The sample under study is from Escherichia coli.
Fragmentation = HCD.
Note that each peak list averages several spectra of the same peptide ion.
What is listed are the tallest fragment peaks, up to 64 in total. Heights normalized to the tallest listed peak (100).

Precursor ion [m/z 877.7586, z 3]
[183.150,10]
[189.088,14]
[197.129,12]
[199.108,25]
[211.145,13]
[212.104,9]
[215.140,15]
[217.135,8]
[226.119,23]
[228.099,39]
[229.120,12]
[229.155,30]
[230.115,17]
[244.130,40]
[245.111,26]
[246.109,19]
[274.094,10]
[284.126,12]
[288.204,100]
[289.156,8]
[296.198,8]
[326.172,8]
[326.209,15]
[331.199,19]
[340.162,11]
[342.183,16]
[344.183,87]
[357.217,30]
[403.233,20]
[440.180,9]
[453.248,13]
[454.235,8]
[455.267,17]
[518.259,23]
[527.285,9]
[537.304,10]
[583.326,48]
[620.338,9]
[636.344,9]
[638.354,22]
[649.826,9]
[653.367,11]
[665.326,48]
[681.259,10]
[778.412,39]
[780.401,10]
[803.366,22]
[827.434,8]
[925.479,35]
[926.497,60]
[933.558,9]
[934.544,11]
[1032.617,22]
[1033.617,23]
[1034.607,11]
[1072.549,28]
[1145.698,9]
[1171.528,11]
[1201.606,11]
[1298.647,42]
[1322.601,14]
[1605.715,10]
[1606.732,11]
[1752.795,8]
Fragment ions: 288.204 -> y2 +IR | 403.233 -> y3 +D | 518.259 -> y4 +D | 665.326 -> y5 +F | 778.412 -> y6 +L | 925.479 -> y7 +F | 1072.549 -> y8 +F | 1298.647 -> y10 +PE | 649.826 -> y10 2+ | 189.088 -> b2 +ST | 246.109 -> b3 +G | 454.235 -> y7-H2O 2+ | 228.099 -> b3-H2O | 284.126 -> int(GPE)
Call: STGIADTVLF(+44.99)GPEPEFFLFDDIR - 99%
Modified residues: nitration on F10 | Share of listed intensity explained: 33% | Stretches of unproven order: S1-T2, I4-E13, P14-E15, I22-R23